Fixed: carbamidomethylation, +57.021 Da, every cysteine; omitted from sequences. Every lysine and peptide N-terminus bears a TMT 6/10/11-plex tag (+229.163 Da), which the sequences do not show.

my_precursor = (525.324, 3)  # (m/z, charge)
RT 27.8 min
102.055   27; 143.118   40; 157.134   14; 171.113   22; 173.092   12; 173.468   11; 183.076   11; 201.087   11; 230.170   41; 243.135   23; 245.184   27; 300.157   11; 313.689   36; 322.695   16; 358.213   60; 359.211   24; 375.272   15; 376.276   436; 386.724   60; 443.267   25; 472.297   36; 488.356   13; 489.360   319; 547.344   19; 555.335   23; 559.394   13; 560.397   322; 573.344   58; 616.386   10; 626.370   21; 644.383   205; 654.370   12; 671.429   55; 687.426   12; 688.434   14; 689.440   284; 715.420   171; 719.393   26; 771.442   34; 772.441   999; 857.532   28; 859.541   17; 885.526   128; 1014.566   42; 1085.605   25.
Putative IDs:
* EITAAGIEALK - 0.99
Mods: only the fixed ones
Chemical formula: C65[13C]8H126N14[15N]2O21
Calculated monoisotopic mass: 1572.9493 Da
Explained intensity: 90%
Observed mass: 1572.950 Da
Order taken from the database: none
Annotation:
102.055   27 = imm E; 143.118   40 = int. GI-CO; 157.134   14 = ?; 171.113   22 = int. GI; 173.092   12 = int. TA; 173.468   11 = ?; 183.076   11 = int. EA-H2O; 201.087   11 = int. EA; 230.170   41 = whole tag; 243.135   23 = int. IE; 245.184   27 = y2 2+; 300.157   11 = int. GIE; 313.689   36 = ?; 322.695   16 = ?; 358.213   60 = ?; 359.211   24 = b1; 375.272   15 = ?; 376.276   436 = y1; 386.724   60 = ?; 443.267   25 = ?; 472.297   36 = b2; 488.356   13 = ?; 489.360   319 = y2; 547.344   19 = ?; 555.335   23 = b3-H2O; 559.394   13 = ?; 560.397   322 = y3; 573.344   58 = b3; 616.386   10 = a4; 626.370   21 = b4-H2O; 644.383   205 = b4; 654.370   12 = ?; 671.429   55 = y4-H2O; 687.426   12 = a5; 688.434   14 = ?; 689.440   284 = y4; 715.420   171 = b5; 719.393   26 = ?; 771.442   34 = ?; 772.441   999 = b6; 857.532   28 = a7; 859.541   17 = y6; 885.526   128 = b7; 1014.566   42 = b8; 1085.605   25 = b9.

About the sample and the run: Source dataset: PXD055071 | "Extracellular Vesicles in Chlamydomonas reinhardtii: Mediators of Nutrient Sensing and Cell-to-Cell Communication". Source organism: Chlamydomonas reinhardtii. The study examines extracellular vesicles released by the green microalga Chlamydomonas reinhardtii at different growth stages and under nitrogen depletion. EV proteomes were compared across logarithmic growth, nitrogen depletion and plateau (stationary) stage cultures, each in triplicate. Sample conditions: material: extracellular vesicles from culture medium. The proteins underwent trypsin digestion. Which instrument and fragmentation? Orbitrap Fusion and HCD.